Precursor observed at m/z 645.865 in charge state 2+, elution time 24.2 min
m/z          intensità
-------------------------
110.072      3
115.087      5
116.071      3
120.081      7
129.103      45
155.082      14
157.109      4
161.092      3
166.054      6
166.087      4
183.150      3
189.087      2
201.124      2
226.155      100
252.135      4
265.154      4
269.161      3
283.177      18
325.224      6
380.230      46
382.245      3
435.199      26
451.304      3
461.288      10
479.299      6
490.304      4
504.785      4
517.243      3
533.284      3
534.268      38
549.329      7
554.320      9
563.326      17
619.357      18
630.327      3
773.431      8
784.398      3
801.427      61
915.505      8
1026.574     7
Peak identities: 166.087 = y1 | 265.154 = y2 | 490.304 = y4 | 435.199 = b3 | 534.268 = b4 | 801.427 = b7 | 1026.574 = b9 | 563.326 = b10^2 | 517.243 = b4-17 | 630.327 = b5-17 | 784.398 = b7-17 | 504.785 = b9-18^2 | 554.320 = b10-18^2 | 773.431 = a7 | 252.135 = internal PGP | 283.177 = internal GPK | 325.224 = internal PKV | 380.230 = internal PGPK | 382.245 = internal GPKV | 479.299 = internal PGPKV | 120.081 = F immonium
Call: RYDVIPGPKVF
Posterior probability: 99%
Other candidates: nothing close
Cleavages seen: 5 of 10
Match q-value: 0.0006
Observed mass: 1289.715 Da
Order not shown by the fragments: R1-D3, I5-G7, P8-K9

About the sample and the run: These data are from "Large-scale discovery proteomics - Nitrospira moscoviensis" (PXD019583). Species: Nitrospira moscoviensis. Sample conditions: strain: M-1; genome: NZ_CP011801.1; material: cells; medium: NOB mineral salts medium with nitrite; setting: membrane bioreactor, steady state; extract: membrane protein fraction (DDM solubilised). Proteolytic enzyme: chymotrypsin. These spectra were measured on Q Exactive.